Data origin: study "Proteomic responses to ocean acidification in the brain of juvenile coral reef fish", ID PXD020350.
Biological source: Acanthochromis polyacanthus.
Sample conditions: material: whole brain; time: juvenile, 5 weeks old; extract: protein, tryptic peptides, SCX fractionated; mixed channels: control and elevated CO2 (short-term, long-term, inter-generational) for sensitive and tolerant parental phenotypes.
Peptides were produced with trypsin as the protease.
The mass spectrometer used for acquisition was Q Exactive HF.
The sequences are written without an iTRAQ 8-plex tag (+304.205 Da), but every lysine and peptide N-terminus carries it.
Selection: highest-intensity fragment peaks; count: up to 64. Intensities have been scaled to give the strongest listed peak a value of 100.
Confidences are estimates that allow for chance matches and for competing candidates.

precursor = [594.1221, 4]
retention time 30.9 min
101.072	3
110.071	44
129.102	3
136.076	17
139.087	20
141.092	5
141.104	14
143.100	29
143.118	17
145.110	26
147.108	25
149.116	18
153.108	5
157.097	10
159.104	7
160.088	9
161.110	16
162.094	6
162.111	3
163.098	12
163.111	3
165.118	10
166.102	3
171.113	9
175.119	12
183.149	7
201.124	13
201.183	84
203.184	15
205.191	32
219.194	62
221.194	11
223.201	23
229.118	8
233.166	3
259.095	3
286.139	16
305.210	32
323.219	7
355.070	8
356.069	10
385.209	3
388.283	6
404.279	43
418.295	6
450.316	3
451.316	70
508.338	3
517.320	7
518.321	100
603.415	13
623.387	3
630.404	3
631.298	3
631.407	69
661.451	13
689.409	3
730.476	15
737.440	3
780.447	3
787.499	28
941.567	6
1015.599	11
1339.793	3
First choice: VNLVGIDIFTNKK
How sure: high
Chemical formula: C88[13C]21H185N26[15N]3O28
Calculated monoisotopic mass: 2372.4559 Da
Explained intensity: 38%
Stretches of unproven order: F9-K12
Marked peaks:
286.14  internal-GID
305.21  whole tag
385.21  internal-VGID
404.28  b1
451.32  y1
518.32  b2
603.42  a3
623.39  y5(2+)
631.41  b3
730.48  b4
737.44  y7(2+)
787.50  b5
1015.60  b7